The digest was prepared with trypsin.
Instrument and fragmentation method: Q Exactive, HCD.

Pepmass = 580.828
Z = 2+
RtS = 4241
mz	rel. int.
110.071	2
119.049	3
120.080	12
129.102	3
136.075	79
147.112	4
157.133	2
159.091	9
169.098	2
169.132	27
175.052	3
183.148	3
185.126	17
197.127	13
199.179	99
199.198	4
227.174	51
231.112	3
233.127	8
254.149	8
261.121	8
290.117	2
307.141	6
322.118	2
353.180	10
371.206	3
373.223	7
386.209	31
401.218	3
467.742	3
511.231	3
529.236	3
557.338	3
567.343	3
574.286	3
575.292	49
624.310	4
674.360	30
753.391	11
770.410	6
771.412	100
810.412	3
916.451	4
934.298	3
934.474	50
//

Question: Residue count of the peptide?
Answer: Peptide length = 9 residues.

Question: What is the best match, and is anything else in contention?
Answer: LIYPVGFWR(+10) (confidence 0.99)

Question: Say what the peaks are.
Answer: [(185.126, "y_1 +R(+10)"), (371.206, "y_2 +W"), (575.292, "y_4 +GF"), (674.360, "y_5 +V"), (771.412, "y_6 +P"), (386.209, "y_6++"), (934.474, "y_7 +Y"), (467.742, "y_7++"), (227.174, "b_2 +LI"), (199.179, "a_2"), (169.132, "int. PV-CO"), (197.127, "int. PV"), (233.127, "int. YP-CO"), (254.149, "int. PVG"), (261.121, "int. YP"), (401.218, "int. PVGF"), (120.080, "imm(F)"), (136.075, "imm(Y)"), (159.091, "imm(W)")]